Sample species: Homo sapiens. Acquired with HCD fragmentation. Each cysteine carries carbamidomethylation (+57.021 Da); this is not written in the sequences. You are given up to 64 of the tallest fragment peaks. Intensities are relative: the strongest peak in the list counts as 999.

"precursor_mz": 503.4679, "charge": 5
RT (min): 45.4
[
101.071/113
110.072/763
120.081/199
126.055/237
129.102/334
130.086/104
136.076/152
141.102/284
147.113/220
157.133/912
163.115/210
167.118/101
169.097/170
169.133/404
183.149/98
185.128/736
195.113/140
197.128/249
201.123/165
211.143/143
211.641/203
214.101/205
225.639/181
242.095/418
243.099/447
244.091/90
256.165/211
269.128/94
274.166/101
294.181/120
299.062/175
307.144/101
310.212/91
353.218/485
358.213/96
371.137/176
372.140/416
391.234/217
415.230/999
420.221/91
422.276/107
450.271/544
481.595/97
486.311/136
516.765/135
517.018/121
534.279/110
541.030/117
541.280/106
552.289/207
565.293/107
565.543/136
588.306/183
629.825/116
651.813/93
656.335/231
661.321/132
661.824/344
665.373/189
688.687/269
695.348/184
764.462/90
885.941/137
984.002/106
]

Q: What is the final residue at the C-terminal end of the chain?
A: K (lysine).

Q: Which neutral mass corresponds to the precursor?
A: Neutral mass: 2512.303 Da; formula: (m/z − 1.00728) × 5.

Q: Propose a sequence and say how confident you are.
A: LAAPPPPVLMHHGESSQVLHPGNK
Match confidence: confident, 99%

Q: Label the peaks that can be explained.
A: 415.230 y4, 157.133 a2, 110.072 imm H, 185.128 b2, 450.271 b5, 353.218 b4, 169.133 internal PV-28, 129.102 y1-18, 141.102 internal AP-28, 688.687 y19^3+, 197.128 internal PV, 656.335 y18^3+, 147.113 y1, 391.234 internal PPPV, 256.165 b3, 552.289 y5, 665.373 y6, 695.348 y13^2+, 169.097 internal AP, 195.113 internal PP, 885.941 y16^2+, 294.181 internal PPV, 101.071 imm Q, 422.276 a5, 984.002 y18^2+, 541.280 b16^3+, 130.086 y1-17, 167.118 b2-18, 310.212 internal PVL

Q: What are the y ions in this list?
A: y1, y4, y5, y6, y13, y16, y18 and y19.